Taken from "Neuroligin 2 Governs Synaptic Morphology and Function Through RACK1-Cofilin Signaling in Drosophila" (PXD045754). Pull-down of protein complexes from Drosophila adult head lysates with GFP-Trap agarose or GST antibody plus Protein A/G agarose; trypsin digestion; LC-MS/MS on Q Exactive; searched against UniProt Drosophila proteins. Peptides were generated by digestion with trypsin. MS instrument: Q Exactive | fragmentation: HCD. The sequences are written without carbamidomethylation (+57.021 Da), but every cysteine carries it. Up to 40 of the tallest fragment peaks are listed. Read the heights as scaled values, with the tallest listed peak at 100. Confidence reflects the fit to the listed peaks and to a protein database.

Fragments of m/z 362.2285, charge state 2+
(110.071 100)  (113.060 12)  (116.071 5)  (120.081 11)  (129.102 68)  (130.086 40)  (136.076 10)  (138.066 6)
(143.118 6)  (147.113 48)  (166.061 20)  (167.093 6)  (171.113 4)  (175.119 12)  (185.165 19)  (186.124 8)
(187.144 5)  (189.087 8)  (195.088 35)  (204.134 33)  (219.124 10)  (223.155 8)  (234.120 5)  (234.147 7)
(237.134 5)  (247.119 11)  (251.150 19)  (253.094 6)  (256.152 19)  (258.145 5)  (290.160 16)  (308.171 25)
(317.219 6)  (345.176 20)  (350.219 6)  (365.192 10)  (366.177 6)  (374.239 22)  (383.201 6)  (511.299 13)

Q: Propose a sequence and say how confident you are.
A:
1) VLHGIGK	99%

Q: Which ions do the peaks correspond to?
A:
  110.071 imm. H
  129.102 y1-H2O
  130.086 y1-NH3
  143.118 internal GI-CO
  147.113 y1
  167.093 internal HG-CO
  171.113 internal GI
  185.165 a2
  186.124 y2-H2O
  195.088 internal HG
  204.134 y2
  223.155 internal LH-CO
  251.150 internal LH
  256.152 y5^2
  308.171 internal LHG
  317.219 y3
  350.219 b3
  365.192 internal HGIG
  374.239 y4
  511.299 y5

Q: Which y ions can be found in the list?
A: y1, y2, y3, y4 and y5.